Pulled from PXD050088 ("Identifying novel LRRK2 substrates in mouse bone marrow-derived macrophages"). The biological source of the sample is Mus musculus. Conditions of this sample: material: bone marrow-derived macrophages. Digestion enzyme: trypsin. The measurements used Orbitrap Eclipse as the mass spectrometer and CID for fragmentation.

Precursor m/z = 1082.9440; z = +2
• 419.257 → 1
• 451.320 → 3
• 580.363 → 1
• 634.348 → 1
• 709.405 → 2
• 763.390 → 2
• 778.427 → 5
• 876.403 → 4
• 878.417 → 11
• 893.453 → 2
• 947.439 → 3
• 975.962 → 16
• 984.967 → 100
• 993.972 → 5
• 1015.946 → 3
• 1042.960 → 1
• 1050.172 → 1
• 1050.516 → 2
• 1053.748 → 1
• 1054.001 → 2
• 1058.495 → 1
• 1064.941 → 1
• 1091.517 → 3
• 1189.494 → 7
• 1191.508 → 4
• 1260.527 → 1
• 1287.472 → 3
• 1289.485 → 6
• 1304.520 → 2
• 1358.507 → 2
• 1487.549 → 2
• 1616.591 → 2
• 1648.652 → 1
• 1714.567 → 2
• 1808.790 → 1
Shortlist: {"(+304.21)-NSQEDS(+79.97)EDS(+79.97)EEK(+304.21)": 0.99}
Modifications: a TMTpro tag on the N-terminus, phosphorylation on S6, phosphorylation on S9 and a TMTpro tag on K12
Theoretical neutral mass: 2163.8743 Da
Matched intensity: 33%
Cleavages seen: 8 of 11
Protein match: Nuclear ubiquitous casein and cyclin-dependent kinase substrate 1 (Nucks1, Q80XU3)
Measured neutral mass: 2163.873 Da
Residues the ladder does not order: S2-Q3, S6-D8
Annotation: 419.257: b1, 451.320: y1, 580.363: y2, 634.348: b3, 709.405: y3, 763.390: b4, 778.427: y4-H3PO4, 876.403: y4, 878.417: b5, 893.453: y5-H3PO4, 947.439: b6-H3PO4, 1189.494: y7-H3PO4, 1191.508: b8-H3PO4, 1287.472: y7, 1289.485: b8, 1304.520: y8-H3PO4, 1358.507: b9-H3PO4, 1487.549: b10-H3PO4, 1616.591: b11-H3PO4, 1648.652: y11-H3PO4, 1714.567: b11